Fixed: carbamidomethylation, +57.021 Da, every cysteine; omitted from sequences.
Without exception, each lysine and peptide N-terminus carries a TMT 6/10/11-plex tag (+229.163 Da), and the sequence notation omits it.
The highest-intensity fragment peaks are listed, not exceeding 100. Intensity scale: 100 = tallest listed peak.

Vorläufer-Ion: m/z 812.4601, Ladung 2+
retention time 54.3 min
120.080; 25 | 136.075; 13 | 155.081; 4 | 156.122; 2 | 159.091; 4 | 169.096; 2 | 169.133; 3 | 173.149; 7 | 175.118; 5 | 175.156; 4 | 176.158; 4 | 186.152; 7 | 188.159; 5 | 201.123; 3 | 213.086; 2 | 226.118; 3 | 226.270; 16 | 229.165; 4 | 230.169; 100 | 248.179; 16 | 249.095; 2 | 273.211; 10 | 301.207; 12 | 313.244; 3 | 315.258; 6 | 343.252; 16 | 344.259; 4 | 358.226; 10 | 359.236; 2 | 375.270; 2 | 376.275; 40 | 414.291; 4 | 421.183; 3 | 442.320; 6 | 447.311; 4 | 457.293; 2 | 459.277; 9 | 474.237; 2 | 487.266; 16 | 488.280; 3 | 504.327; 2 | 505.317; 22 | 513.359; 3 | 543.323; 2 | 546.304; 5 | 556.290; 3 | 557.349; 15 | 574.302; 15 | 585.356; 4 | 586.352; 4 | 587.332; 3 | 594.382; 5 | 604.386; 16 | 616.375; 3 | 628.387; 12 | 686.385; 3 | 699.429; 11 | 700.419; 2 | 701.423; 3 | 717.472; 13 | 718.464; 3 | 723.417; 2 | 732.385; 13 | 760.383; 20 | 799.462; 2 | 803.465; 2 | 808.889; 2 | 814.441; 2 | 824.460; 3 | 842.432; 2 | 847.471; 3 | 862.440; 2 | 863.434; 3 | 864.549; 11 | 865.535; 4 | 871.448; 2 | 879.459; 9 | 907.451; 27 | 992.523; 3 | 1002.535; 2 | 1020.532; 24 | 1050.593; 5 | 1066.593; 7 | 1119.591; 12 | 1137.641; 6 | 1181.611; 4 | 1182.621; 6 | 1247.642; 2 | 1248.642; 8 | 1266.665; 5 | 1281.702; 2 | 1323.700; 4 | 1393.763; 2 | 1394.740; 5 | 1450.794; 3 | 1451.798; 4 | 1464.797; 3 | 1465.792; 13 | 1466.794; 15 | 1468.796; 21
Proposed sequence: AGESWFLVEK [0.99]
PTMs: only the fixed ones
Calculated monoisotopic mass: 1622.9074 Da
Protein's organism: Homo sapiens
Residues the ladder does not order: none
Peak assignments: 376.275 is y1 +K; 505.317 is y2 +E; 604.386 is y3 +V; 717.472 is y4 +L; 864.549 is y5 +F; 1137.641 is y7 +SW; 1323.700 is y9 +GE; 301.207 is b1 +A; 358.226 is b2 +G; 487.266 is b3 +E; 574.302 is b4 +S; 760.383 is b5 +W; 907.451 is b6 +F; 1020.532 is b7 +L; 1119.591 is b8 +V; 1248.642 is b9 +E; 556.290 is b4-H2O; 1002.535 is b7-H2O; 273.211 is a1; 459.277 is a3; 546.304 is a4; 732.385 is a5; 879.459 is a6; 803.465 is parent-H2O²⁺; 421.183 is SWF internal; 120.080 is Imm-F; 159.091 is Imm-W; 230.169 is cleaved tag

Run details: Sample species: Homo sapiens. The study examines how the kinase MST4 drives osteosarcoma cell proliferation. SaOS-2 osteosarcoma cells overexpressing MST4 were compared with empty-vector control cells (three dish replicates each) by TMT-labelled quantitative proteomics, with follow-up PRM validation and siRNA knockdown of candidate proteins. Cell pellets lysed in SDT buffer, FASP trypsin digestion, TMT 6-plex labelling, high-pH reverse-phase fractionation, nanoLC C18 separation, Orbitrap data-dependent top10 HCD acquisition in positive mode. The sample: strain: SaOS-2; material: osteosarcoma cells; tmt mix: MST4 overexpression and empty vector control, three replicates each. The protein sample was treated with trypsin for digestion. Note that the data were acquired on Orbitrap Fusion with HCD fragmentation.